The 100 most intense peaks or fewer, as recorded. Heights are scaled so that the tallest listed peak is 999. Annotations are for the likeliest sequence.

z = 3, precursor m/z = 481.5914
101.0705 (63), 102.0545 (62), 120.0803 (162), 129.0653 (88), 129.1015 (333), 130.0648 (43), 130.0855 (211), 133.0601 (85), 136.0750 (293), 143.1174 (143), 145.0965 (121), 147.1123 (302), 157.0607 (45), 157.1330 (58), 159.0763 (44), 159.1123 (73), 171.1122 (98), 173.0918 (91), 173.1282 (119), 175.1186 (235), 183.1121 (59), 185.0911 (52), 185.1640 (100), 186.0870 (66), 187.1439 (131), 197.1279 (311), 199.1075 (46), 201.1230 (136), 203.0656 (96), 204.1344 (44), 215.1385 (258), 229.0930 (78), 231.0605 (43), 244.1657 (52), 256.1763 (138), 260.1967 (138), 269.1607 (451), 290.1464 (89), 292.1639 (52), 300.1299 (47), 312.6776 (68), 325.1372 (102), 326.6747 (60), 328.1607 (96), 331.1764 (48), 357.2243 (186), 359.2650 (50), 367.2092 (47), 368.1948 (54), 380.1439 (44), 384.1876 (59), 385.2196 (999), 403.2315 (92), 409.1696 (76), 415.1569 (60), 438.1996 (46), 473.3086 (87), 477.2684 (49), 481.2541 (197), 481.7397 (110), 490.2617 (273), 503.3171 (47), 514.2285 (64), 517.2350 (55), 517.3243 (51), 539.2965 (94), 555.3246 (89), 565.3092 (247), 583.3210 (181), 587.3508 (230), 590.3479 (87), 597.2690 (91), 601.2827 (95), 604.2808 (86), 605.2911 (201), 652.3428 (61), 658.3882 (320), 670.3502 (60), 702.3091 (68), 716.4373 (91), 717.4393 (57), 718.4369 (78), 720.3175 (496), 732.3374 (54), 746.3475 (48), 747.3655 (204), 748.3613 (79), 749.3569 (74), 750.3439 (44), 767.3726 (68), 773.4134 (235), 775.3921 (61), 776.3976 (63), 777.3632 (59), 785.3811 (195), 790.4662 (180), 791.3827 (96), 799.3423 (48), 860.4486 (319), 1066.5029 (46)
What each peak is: [(147.11, "y1 +K"), (260.20, "y2 +L"), (359.27, "y3 +V"), (473.31, "y4 +N"), (587.35, "y5 +N"), (658.39, "y6 +A"), (773.41, "y7 +D"), (860.45, "y8 +S"), (256.18, "b2 +RV"), (385.22, "b3 +E"), (583.32, "b5 +PT"), (292.16, "b5^2"), (670.35, "b6 +S"), (785.38, "b7 +D"), (129.10, "y1-H2O"), (130.09, "y1-NH3"), (120.08, "b2-NH3^2"), (367.21, "b3-H2O"), (368.19, "b3-NH3"), (565.31, "b5-H2O"), (652.34, "b6-H2O"), (326.67, "b6-H2O^2"), (767.37, "b7-H2O"), (384.19, "b7-H2O^2"), (357.22, "a3"), (555.32, "a5"), (300.13, "int(ANN)"), (328.16, "int(NNV)"), (415.16, "int(DANN)"), (102.05, "E immonium")]
What it could be:
  RVEPTSDANNVLK, probability 0.99
Modified residues: none
Monoisotopic mass: 1441.7525 Da
Matched intensity: 41%
Bonds covered: 10 of 12
Protein's organism: Pisum sativum
Order taken from the database: R1-V2, P4-T5

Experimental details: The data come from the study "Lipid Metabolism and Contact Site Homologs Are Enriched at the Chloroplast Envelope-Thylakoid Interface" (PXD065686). Organism(s): Lathyrus oleraceus. Sample conditions: material: chloroplast membrane fraction; extract: sucrose gradient membrane fraction, in-gel tryptic digest. Proteins were proteolysed with trypsin. Acquisition was done on Orbitrap Eclipse.